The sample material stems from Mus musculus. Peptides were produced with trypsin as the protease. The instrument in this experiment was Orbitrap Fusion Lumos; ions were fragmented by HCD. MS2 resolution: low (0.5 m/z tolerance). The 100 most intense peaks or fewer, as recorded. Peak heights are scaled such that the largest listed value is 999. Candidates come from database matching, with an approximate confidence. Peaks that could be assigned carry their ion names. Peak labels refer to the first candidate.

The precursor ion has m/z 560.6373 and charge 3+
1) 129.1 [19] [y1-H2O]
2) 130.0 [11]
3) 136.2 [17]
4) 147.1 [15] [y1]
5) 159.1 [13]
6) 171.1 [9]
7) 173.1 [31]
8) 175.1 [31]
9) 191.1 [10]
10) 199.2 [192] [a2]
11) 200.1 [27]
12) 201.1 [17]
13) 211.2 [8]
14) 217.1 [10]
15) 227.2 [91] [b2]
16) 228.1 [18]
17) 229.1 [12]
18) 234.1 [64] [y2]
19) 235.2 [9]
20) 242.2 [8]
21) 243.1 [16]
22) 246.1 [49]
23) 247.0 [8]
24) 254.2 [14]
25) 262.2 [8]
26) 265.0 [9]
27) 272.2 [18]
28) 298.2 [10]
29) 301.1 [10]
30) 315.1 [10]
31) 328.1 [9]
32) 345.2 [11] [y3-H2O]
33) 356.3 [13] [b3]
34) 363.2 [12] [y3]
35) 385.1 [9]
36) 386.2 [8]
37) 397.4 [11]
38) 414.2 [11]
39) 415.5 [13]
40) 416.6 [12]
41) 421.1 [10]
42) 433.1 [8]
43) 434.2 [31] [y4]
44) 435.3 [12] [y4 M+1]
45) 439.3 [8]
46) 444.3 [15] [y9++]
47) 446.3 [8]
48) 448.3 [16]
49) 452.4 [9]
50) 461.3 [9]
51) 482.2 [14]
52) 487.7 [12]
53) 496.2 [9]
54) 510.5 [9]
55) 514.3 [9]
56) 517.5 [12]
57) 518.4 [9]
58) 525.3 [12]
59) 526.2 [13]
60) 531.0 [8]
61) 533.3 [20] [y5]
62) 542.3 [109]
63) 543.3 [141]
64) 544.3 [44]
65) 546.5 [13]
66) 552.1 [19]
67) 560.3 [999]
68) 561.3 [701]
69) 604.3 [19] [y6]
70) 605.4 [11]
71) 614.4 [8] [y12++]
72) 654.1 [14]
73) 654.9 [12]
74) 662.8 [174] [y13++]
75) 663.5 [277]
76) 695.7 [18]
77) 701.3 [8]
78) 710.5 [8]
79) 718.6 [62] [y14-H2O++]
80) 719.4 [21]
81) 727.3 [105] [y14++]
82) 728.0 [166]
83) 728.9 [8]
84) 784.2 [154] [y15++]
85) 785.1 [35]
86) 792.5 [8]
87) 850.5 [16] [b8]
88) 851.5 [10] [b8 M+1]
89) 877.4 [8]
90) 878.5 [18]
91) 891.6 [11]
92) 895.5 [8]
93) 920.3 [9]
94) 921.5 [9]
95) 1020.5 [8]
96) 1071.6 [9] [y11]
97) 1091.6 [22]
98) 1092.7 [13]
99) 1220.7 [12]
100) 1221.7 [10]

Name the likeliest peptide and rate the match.
LLEPRPSGPEAVAESK
Match probability: 0.99
Not ruled out: none found

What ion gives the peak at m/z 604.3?
Ion y6 is the peak at m/z 604.3: the last 6 residues (AVAESK), charge 1+.

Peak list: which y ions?
y1, y2, y3, y4, y5, y6, y9, y11, y12, y13, y14 and y15.

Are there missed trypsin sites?
Zero.